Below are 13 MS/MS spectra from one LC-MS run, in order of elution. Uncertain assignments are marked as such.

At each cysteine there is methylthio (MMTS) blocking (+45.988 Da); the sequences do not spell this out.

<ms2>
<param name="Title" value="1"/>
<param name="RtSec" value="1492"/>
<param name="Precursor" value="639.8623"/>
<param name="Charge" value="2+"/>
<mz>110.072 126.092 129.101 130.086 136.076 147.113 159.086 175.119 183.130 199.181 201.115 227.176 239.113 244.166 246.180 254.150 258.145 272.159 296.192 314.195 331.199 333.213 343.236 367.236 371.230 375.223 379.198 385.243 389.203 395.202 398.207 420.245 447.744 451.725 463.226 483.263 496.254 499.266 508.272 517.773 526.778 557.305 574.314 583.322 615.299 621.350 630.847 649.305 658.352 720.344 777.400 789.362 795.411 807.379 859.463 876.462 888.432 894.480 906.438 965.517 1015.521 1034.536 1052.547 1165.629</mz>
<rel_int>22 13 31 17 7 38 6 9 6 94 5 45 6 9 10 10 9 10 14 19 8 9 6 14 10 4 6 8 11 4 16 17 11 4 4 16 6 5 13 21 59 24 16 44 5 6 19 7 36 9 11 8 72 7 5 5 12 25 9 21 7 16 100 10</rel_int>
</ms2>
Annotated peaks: [(175.12, "y1"), (965.52, "y7"), (483.26, "y7²⁺"), (1052.55, "y8"), (526.78, "y8²⁺"), (1165.63, "y9"), (583.32, "y9²⁺"), (227.18, "b2"), (314.20, "y2-NH3"), (1034.54, "y8-H2O"), (517.77, "y8-H2O²⁺"), (574.31, "y9-H2O²⁺"), (199.18, "a2")]
Best hit: LLSKFETERR (weak, 45%); else something unlisted (weak, 55%)

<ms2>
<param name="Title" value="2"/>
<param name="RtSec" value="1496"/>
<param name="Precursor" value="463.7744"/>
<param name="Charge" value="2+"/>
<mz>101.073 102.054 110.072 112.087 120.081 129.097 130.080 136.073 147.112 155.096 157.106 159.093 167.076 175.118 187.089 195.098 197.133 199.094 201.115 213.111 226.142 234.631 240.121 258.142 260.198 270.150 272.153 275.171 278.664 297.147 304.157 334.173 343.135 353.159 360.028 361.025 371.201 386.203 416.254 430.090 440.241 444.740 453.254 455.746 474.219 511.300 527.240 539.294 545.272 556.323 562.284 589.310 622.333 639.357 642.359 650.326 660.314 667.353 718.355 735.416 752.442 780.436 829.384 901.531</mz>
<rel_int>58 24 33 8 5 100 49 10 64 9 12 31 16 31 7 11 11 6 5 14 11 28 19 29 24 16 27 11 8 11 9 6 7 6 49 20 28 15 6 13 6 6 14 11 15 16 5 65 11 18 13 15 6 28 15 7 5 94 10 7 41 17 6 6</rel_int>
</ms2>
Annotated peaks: [(147.11, "y1"), (260.20, "y2"), (371.20, "b3"), (234.63, "b4²⁺"), (539.29, "b5"), (270.15, "b5²⁺"), (667.35, "b6"), (334.17, "b6²⁺"), (780.44, "b7"), (752.44, "y7-H2O"), (650.33, "b6-NH3"), (511.30, "a5"), (639.36, "a6"), (112.09, "Imm-R-NH3")]
Best hit: RDVPAQLK (very weak, 35%); else something unlisted (moderate, 65%)

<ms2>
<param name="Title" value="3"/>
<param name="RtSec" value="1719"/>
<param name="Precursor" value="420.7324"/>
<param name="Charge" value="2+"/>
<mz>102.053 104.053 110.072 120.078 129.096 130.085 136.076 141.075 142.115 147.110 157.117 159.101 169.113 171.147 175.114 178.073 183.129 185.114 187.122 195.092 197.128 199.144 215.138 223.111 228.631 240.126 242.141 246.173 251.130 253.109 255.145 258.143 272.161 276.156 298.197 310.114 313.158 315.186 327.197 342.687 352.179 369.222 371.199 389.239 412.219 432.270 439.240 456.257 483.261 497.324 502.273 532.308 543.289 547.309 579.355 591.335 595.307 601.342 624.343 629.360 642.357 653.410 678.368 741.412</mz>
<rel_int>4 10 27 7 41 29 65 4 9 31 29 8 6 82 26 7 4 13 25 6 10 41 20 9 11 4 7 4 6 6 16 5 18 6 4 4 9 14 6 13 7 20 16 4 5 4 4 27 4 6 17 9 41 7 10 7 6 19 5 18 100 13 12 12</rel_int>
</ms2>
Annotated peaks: no ion series assigned
Best hit: no peptide assigned

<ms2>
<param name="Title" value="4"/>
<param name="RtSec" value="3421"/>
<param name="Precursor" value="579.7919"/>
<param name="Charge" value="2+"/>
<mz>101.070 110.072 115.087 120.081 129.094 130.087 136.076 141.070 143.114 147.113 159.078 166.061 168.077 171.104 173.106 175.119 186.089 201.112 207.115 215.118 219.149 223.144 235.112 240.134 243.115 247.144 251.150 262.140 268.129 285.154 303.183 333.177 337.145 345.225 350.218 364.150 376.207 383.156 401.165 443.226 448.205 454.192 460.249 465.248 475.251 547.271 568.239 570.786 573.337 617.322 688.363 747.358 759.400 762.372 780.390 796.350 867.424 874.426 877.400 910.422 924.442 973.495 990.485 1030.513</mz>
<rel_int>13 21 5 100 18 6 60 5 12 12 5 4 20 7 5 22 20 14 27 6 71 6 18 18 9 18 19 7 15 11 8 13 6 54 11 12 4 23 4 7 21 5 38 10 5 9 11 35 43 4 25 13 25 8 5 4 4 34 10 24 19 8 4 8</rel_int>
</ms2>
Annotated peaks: no ion series assigned
Best hit: not identified

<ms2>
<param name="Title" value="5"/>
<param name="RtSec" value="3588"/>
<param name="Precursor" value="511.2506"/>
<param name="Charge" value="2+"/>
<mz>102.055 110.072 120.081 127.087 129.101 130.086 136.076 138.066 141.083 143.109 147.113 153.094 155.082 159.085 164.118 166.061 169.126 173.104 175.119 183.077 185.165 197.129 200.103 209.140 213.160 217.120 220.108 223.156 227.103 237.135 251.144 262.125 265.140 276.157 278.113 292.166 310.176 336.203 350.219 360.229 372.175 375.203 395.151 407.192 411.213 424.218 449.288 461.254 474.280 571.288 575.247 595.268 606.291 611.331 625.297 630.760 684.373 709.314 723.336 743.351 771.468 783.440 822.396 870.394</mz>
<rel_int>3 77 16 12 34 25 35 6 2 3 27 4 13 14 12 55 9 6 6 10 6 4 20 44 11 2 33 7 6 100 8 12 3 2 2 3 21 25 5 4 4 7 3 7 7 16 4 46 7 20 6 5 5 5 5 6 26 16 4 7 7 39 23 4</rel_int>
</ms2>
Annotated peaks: [(175.12, "y1"), (395.15, "y3"), (595.27, "y5"), (709.31, "y6"), (822.40, "y7"), (200.10, "b2"), (183.08, "b2-NH3")]
Best hit: AQINSLACR (moderate, 75%); else something unlisted (very weak, 25%)
Further peaks fit a co-eluting peptide: VHVIFNYK [z=2] - y1 147.11, b2 237.14, y2 310.18, b3 336.20, y3 424.22, b4 449.29, y4 571.29, y5 684.37, y6 783.44

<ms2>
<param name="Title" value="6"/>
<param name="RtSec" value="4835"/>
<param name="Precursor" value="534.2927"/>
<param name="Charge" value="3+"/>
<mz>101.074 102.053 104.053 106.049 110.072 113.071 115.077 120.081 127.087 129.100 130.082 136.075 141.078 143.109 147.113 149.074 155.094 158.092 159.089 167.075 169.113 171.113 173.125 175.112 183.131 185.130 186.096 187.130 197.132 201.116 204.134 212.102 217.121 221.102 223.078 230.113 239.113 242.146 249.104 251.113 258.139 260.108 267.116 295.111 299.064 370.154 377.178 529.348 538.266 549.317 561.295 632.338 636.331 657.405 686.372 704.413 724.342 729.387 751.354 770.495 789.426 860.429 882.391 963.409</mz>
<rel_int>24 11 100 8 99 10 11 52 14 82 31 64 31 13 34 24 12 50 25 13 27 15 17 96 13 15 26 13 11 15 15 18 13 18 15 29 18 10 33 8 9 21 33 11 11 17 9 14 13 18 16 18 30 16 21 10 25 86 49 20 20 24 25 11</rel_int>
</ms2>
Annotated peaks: no ion series assigned
Best hit: not identified

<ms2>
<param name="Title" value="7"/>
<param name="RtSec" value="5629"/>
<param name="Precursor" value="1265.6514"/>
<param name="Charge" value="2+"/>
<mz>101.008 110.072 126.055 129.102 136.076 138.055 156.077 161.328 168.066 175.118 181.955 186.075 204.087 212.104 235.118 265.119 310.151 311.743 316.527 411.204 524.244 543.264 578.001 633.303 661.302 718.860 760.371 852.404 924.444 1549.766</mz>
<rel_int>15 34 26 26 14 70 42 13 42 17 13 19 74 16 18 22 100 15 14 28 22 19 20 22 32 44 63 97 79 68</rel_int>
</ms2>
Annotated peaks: no ion series assigned
Best hit: no reliable match

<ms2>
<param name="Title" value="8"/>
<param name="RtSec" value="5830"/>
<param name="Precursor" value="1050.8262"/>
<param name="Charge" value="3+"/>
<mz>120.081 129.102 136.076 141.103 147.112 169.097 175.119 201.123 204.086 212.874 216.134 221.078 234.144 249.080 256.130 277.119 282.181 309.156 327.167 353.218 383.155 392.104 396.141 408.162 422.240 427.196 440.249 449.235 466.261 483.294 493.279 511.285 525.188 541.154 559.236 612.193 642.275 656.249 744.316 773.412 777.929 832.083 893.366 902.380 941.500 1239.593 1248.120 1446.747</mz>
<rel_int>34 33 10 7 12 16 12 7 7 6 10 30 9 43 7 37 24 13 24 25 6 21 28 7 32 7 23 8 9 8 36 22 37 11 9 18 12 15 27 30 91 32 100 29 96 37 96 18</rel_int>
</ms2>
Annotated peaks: [(147.11, "y1"), (234.14, "y2"), (449.24, "y4"), (773.41, "y7"), (941.50, "y9"), (1248.12, "y23²⁺"), (396.14, "b3"), (525.19, "b4"), (129.10, "y1-H2O"), (216.13, "y2-H2O"), (221.08, "a2"), (493.28, "PAPVQ internal"), (120.08, "Imm-F")]
Best hit: CVFEMPNENDKLNDIDASKPAPVQNTSK (strong, 90%)
Modified residues: only the fixed ones
Theoretical neutral mass: 3149.4468 Da
Cleavages seen: 8 of 27

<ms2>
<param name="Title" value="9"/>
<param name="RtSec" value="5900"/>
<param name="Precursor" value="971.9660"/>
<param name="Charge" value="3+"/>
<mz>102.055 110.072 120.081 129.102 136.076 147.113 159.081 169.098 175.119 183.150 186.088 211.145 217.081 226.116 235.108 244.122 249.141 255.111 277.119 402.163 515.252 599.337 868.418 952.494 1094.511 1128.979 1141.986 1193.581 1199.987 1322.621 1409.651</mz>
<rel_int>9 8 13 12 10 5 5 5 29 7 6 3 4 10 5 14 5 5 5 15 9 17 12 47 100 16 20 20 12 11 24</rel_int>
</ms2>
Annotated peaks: no ion series assigned
Best hit: not identified

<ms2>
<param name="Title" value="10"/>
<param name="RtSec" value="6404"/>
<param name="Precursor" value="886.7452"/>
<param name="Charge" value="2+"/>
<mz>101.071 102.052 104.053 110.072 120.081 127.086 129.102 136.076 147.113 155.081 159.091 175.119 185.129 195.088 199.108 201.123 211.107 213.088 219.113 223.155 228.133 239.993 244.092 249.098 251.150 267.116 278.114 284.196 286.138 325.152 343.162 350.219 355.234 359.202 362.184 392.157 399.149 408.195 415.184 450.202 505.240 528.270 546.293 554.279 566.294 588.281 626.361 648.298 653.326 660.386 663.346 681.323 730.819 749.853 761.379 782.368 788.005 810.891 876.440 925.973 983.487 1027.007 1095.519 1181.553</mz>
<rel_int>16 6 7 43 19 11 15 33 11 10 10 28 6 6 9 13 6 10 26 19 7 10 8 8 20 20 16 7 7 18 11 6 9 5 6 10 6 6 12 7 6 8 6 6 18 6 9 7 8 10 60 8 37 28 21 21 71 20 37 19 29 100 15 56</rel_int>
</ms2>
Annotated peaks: no ion series assigned
Best hit: unidentified

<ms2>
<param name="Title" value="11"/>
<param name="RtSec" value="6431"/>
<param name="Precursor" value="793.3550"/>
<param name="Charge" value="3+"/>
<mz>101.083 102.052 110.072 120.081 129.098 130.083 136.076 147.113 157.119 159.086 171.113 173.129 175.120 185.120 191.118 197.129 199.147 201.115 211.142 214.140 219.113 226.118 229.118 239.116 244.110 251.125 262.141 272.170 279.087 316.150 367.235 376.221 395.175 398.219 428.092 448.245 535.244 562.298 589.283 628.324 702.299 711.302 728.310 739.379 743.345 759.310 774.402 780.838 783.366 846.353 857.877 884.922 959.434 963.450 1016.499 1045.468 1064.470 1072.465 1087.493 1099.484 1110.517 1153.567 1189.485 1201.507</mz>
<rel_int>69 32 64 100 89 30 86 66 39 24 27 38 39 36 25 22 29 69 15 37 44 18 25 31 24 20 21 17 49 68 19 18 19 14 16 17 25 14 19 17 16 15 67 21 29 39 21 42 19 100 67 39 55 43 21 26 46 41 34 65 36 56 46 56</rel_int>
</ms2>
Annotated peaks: [(147.11, "y1"), (262.14, "y2"), (1064.47, "y8"), (589.28, "y9²⁺"), (711.30, "y11²⁺"), (628.32, "b5"), (743.35, "b6"), (1072.47, "b9"), (1201.51, "b10"), (395.18, "y6-NH3²⁺"), (702.30, "y11-H2O²⁺")]
Best hit: LRGWDDVDDEIEEMRQEDK (strong, 90%)
Modified residues: none
Theoretical neutral mass: 2377.0492 Da
Cleavages seen: 8 of 18

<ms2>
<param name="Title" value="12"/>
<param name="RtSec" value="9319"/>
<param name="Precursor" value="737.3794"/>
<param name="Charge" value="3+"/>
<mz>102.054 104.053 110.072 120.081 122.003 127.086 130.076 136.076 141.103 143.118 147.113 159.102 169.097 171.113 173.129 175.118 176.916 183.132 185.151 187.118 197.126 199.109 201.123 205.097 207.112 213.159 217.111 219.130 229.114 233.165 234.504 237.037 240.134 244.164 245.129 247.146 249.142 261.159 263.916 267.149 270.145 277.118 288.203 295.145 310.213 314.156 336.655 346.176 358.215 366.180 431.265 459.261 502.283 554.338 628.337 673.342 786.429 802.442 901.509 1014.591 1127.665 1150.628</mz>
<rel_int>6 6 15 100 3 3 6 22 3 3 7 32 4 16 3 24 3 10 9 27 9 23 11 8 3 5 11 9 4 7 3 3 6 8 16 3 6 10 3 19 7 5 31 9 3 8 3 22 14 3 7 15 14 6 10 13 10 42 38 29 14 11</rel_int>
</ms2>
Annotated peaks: no ion series assigned
Best hit: unassigned

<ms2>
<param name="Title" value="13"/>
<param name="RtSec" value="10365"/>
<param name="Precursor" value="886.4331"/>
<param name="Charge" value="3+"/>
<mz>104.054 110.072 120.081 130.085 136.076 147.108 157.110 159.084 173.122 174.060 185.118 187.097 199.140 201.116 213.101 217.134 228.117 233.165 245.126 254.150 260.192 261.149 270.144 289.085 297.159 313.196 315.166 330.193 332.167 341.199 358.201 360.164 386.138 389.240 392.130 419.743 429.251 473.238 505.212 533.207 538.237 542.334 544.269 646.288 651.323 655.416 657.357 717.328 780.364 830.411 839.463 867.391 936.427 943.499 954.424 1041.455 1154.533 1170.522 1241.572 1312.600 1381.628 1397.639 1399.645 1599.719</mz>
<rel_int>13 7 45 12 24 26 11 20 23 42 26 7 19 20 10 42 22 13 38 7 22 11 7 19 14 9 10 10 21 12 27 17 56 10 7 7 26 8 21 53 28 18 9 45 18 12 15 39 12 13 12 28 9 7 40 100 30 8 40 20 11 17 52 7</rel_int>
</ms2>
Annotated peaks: no ion series assigned
Best hit: unassigned

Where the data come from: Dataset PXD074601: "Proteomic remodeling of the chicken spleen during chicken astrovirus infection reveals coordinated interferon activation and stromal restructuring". Organism(s): Gallus gallus. The study asks how chicken astrovirus infection, linked to white chick syndrome, changes the spleen proteome. Twenty-one-day-old specific-pathogen-free White Leghorn chickens were orally infected with the virus or given PBS, and spleens taken 4 days later were compared by label-free quantitative proteomics and integrated with earlier RNA-seq data. Recorded for this sample: strain: specific-pathogen-free White Leghorn; material: spleen; time: 4 days post-infection. Digestion enzyme: trypsin. MS instrument: Q Exactive.